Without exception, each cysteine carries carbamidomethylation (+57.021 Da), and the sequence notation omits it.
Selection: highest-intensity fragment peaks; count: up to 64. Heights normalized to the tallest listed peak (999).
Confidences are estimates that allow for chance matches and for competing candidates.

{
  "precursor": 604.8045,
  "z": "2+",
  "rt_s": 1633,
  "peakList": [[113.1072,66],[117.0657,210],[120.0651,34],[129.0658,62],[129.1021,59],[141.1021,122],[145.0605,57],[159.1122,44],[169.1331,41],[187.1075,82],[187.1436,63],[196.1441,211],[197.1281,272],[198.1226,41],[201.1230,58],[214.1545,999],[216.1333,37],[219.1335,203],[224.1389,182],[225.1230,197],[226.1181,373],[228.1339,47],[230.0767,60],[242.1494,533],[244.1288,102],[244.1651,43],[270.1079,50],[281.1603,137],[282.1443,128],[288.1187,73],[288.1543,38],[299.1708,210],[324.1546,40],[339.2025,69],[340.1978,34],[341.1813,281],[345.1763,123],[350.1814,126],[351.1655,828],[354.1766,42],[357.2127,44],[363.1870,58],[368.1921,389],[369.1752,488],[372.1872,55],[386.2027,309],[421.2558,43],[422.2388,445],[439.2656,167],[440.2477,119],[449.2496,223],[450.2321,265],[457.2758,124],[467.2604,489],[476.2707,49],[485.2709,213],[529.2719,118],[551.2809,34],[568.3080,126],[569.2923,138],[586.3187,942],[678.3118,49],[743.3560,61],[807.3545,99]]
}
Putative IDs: not identified
Precursor neutral mass: 1207.594 Da

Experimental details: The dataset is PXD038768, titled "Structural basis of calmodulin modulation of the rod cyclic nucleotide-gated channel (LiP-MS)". This one is from Bos taurus. Limited proteolysis coupled to mass spectrometry (LiP-MS) was used to map structural changes in the rod cyclic nucleotide-gated channel when it binds calmodulin, directly in native bovine rod outer segment membranes. Membrane suspensions were incubated with increasing amounts of calmodulin (0-3 ug) and briefly digested with proteinase K (LiP), or mock-treated with water as trypsin-only controls, in quadruplicates. Experimental condition: material: rod outer segment membranes. Protease for the digest: trypsin. For these measurements the instrument was Orbitrap Exploris 480 and fragmentation was done by HCD.